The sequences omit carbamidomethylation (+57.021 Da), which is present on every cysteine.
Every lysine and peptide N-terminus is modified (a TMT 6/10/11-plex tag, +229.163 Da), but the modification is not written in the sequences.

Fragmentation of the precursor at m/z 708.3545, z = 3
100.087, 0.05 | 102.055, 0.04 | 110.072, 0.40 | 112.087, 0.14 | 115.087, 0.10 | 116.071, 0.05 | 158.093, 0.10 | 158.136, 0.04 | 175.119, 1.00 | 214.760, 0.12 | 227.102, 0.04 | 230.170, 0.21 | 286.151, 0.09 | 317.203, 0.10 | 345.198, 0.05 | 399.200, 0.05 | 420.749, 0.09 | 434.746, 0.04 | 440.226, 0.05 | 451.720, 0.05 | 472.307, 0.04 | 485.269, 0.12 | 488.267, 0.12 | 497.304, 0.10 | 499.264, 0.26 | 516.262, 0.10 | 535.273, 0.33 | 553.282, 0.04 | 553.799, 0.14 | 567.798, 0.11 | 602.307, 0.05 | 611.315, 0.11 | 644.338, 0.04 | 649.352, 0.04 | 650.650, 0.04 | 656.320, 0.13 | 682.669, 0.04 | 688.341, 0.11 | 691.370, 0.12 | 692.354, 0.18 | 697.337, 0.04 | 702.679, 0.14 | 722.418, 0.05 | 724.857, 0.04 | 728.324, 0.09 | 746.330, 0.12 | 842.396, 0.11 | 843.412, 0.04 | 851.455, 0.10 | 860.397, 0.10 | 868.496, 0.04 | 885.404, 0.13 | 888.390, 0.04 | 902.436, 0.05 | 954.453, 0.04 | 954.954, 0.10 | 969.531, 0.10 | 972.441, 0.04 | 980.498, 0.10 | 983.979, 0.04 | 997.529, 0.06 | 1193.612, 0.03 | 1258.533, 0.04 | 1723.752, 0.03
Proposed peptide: QRPQEEHSPEESERR
Posterior probability: 0.90
Lower-ranked matches: none in contention
PTMs: only the fixed ones | Mass error: +2.9 ppm | Intensity explained: 54% | Bond coverage: 5 of 14 | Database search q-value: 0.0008 | Source protein: Large ribosomal subunit protein mL40 (Mrpl40, Q9Z2Q5) | Location: 100-114 | Species: Mus musculus | Measured neutral mass: 2122.042 Da
Marked peaks:
| m/z | ion |
|---|---|
| 175.119 | y1 |
| 902.436 | y7 |
| 451.720 | y7++ |
| 434.746 | b5++ |
| 997.529 | b6 |
| 499.264 | b6++ |
| 567.798 | b7++ |
| 611.315 | b8++ |
| 158.093 | y1-NH3 |
| 885.404 | y7-NH3 |
| 972.441 | y8-NH3 |
| 497.304 | b2-NH3 |
| 722.418 | b4-NH3 |
| 851.455 | b5-NH3 |
| 980.498 | b6-NH3 |
| 602.307 | b8-H2O++ |
| 969.531 | a6 |
| 702.679 | parent-NH3+++ |
| 227.102 | int PE |
| 286.151 | int ER |
| 728.324 | int PEESER |
| 102.055 | imm(E) |
| 110.072 | imm(H) |
| 112.087 | imm(R-NH3) |
| 230.170 | intact tag |

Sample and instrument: This one is from Mus musculus. Experimental condition: material: skeletal muscle. The enzyme used for digestion was trypsin. Instrument for these spectra: Q Exactive HF.